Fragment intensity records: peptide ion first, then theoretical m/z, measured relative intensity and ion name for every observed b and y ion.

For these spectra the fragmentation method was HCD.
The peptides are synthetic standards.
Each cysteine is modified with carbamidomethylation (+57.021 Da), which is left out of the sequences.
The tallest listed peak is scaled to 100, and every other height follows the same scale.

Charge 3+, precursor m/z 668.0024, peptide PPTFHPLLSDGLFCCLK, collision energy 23
395.716; 100 b7 2+
452.258; 100 b8 2+
495.774; 50 b9 2+
550.249; 25 y9 2+
553.287; 50 b10 2+
580.288; 75 b5
711.874; 75 b13 2+
727.327; 50 y5
897.432; 25 y7
952.974; 25 y16 2+
1012.459; 50 y8
1099.491; 75 y9
1212.575; 25 y10

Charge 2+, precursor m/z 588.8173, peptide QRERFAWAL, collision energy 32
132.102; 34 y1
203.139; 55 y2
285.167; 11 b2
285.659; 22 b4 2+
359.193; 5 b5 2+
389.218; 10 y3
394.712; 26 b6 2+
414.210; 17 b3
487.751; 35 b7 2+
523.270; 100 b8 2+
524.788; 12 y8 2+
570.311; 7 b4
763.425; 21 y6
892.468; 48 y7

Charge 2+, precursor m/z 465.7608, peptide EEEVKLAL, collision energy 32
132.102; 100 y1
203.139; 30 y2
259.092; 18 b2
316.223; 6 y3
388.135; 7 b3
444.318; 64 y4
487.203; 3 b4
543.386; 27 y5
672.429; 18 y6
728.383; 4 b6
799.420; 4 b7
801.472; 3 y7

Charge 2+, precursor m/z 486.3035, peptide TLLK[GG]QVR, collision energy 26
175.119; 12 y1
215.139; 53 b2
274.187; 8 y2
322.696; 2 y4 2+
328.223; 6 b3
379.238; 63 y5 2+
402.246; 24 y3
435.780; 19 y6 2+
570.361; 4 b4
644.384; 52 y4
698.420; 2 b5
757.468; 100 y5
797.488; 4 b6
870.552; 3 y6

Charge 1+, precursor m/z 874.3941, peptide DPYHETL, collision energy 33
213.087; 11 b2
376.150; 12 b3
499.251; 100 y4
513.209; 71 b4
642.252; 67 b5
662.314; 17 y5
743.299; 13 b6
759.367; 68 y6

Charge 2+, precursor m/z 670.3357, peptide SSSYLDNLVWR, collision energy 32
175.071; 16 b2
175.119; 19 y1
262.103; 10 b3
361.198; 38 y2
425.167; 4 b4
458.256; 1 y7 2+
460.267; 30 y3
538.251; 2 b5
573.351; 14 y4
687.394; 48 y5
802.421; 100 y6
880.405; 2 b8
915.505; 84 y7
1078.568; 26 y8
1165.600; 22 y9

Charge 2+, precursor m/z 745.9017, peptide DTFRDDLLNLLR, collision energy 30
175.119; 21 y1
545.762; 3 b9 2+
602.304; 2 b10 2+
628.414; 3 y5
635.278; 6 b5
688.388; 100 y11 2+
741.498; 20 y6
750.305; 15 b6
856.525; 4 y7
863.389; 2 b7
971.552; 8 y8
976.473; 2 b8
1090.516; 4 b9
1203.600; 3 b10
1316.684; 6 b11

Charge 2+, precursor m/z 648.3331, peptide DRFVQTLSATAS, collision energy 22
177.087; 27 y2
278.135; 33 y3
349.172; 24 y4
430.735; 18 b7 2+
436.204; 24 y5
474.251; 24 b8 2+
509.769; 20 b9 2+
518.272; 20 b4
560.293; 100 b10 2+
595.812; 27 b11 2+
646.331; 18 b5
747.378; 20 b6
860.462; 76 b7
947.495; 22 b8
1018.532; 55 b9
1119.579; 38 b10